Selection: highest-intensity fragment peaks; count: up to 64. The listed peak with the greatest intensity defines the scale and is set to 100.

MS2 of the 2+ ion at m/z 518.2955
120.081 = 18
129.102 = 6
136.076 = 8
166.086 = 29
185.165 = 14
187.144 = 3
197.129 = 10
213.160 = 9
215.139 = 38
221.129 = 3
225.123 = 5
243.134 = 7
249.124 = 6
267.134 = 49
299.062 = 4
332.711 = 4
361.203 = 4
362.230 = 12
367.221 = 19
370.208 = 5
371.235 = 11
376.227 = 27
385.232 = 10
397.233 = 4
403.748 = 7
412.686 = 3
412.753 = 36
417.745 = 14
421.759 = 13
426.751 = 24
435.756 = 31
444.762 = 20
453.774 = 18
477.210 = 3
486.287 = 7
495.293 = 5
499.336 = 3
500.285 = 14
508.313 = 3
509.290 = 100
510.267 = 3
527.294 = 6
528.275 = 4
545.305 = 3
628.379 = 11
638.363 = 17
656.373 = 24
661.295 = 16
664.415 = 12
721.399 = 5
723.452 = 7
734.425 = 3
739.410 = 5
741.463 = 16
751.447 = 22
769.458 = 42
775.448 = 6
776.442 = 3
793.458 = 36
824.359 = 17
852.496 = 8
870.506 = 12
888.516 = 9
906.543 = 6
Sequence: ELERKLTF (99%)
Molecular formula: C47H78N12O14
Mass error: +0.4 ppm
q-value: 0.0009
Taxon: Homo sapiens
Residues the ladder does not order: none
Identified fragments: 120.081 imm. F, 166.086 y1, 215.139 a2, 225.123 b2-H2O, 243.134 b2, 249.124 y2-H2O, 267.134 y2, 332.711 y5^2, 376.227 b6-H2O^2, 385.232 b6^2, 397.233 y6^2, 426.751 b7-H2O^2, 435.756 b7^2, 453.774 y7^2, 499.336 internal-RKLT, 500.285 a4, 508.313 y4, 509.290 precursor-H2O^2, 510.267 b4-H2O, 528.275 b4, 628.379 a5, 638.363 b5-H2O, 656.373 b5, 664.415 y5, 741.463 a6, 751.447 b6-H2O, 769.458 b6, 775.448 y6-H2O, 793.458 y6, 852.496 b7-H2O, 870.506 b7, 906.543 y7

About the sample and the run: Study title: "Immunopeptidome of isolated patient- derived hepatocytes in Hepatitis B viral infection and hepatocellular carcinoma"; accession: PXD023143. Sample organism: Homo sapiens. Experimental condition: extract: HLA-I bound peptides (immunoprecipitation). Protease digestion: not performed. The peptide ions were fragmented by HCD; the mass spectrometer was Orbitrap Fusion Lumos.